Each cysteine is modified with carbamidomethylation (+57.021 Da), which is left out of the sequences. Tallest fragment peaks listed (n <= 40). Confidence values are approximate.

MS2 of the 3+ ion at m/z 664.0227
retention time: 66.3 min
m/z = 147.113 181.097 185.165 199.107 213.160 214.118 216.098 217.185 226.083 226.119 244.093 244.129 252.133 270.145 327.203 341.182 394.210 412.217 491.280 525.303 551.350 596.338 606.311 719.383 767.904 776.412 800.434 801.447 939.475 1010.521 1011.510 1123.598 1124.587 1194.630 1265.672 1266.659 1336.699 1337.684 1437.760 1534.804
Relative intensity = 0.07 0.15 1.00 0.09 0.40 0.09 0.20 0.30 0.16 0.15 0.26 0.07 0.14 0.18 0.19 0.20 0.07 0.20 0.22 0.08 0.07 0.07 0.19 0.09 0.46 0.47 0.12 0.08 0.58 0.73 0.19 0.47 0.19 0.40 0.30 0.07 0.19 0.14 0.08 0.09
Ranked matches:
  IVNEPTAAALAYGLDKTDK | confident, 99%
Mods: none | Molecular formula: C88H144N22O30 | Theoretical neutral mass: 1989.0419 Da | Precursor mass error: +2.2 ppm | Share of listed intensity explained: 84% | Backbone bonds with an ion: 15 of 18 | From protein: Chaperone protein DnaK (dnaK, O06942) | Precursor neutral mass: 1989.046 Da
Peak assignments: 147.113 y1; 491.280 y4; 606.311 y5; 719.383 y6; 776.412 y7; 939.475 y8; 1010.521 y9; 1123.598 y10; 1194.630 y11; 1265.672 y12; 1336.699 y13; 1437.760 y14; 1534.804 y15; 767.904 y15 2+; 213.160 b2; 327.203 b3; 244.129 y2-H2O; 185.165 a2; 181.097 int. PT-H2O; 199.107 int. PT; 214.118 int. VN; 216.098 int. NE-CO; 226.083 int. NE-H2O; 244.093 int. NE; 252.133 int. PTA-H2O; 270.145 int. PTA; 341.182 int. PTAA; 412.217 int. PTAAA; 525.303 int. PTAAAL

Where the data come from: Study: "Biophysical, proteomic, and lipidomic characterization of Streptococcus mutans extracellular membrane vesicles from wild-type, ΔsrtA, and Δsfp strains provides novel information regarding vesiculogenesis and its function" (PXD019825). Taxonomy: Streptococcus mutans serotype C. Experimental condition: material: cytoplasmic membrane; medium: Terleckyj defined medium; genotype: srtA deletion. Digestion of the proteins employed trypsin. Instrument used: Q Exactive HF.